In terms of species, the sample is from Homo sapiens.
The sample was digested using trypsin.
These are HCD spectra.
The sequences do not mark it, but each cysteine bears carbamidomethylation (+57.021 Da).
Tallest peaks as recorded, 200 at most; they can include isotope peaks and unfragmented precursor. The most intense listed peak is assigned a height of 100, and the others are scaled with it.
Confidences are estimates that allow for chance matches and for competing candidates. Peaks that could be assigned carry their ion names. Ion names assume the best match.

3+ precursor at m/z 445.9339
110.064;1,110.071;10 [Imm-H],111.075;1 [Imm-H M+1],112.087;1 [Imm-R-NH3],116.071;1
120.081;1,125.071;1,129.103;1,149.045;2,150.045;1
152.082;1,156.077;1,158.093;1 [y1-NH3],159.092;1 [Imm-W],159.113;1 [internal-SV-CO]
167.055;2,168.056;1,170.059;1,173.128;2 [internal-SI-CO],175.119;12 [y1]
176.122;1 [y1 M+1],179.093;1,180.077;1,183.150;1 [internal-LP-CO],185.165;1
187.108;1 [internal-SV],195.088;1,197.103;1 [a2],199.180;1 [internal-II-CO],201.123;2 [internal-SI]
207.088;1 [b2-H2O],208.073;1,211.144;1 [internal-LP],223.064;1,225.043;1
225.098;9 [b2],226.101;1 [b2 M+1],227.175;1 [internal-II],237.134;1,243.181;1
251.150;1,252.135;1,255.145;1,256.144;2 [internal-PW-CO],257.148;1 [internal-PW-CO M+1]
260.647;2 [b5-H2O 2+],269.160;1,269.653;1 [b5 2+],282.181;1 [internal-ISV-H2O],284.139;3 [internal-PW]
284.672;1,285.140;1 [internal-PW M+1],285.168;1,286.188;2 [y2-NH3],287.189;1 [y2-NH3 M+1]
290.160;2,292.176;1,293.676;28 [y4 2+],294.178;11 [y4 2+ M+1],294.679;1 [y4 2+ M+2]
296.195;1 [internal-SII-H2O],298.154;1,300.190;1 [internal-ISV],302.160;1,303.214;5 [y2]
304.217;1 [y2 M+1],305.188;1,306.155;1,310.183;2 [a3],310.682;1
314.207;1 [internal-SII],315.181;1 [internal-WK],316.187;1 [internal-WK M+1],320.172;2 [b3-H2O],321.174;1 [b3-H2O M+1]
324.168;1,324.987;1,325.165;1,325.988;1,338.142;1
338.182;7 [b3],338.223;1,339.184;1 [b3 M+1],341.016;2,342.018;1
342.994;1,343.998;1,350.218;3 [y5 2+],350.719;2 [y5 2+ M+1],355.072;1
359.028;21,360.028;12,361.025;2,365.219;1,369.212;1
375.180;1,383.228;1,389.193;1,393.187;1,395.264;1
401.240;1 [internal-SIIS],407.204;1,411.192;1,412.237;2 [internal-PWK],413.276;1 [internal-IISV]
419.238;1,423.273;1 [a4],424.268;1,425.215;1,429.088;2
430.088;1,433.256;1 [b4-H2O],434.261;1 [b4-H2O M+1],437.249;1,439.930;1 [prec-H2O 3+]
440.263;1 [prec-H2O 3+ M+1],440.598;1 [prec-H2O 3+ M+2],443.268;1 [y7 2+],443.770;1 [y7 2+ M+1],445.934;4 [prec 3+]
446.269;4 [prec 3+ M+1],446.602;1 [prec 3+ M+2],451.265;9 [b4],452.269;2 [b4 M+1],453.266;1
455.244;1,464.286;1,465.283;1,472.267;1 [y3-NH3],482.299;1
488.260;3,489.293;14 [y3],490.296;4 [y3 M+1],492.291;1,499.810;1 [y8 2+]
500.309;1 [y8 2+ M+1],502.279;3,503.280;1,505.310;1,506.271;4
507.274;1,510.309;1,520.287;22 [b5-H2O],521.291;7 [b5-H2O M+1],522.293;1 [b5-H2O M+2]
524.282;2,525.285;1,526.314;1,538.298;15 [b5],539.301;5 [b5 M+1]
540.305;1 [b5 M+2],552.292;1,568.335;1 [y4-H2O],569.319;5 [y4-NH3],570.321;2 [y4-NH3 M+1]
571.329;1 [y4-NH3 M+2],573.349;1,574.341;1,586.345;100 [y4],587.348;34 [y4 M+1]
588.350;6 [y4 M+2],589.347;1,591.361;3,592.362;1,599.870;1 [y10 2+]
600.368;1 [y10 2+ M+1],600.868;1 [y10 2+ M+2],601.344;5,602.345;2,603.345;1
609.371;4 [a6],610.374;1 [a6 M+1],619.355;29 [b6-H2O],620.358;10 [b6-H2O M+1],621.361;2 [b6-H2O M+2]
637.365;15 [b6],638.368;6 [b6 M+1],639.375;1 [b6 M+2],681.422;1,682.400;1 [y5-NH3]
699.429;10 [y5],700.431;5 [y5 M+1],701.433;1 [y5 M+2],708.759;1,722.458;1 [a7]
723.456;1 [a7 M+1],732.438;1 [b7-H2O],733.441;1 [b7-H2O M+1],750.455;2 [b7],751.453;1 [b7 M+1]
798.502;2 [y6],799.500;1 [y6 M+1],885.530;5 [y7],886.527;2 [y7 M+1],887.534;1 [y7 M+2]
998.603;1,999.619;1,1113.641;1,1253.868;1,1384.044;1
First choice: HSIISVLPWKR
Assignment confidence: 99%
Other candidates: none in contention
Molecular formula: C63H102N18O14; Calculated monoisotopic mass: 1334.7823 Da; Mass error: -1.8 ppm; Share of listed intensity explained: 82%; Observed mass: 1334.780 Da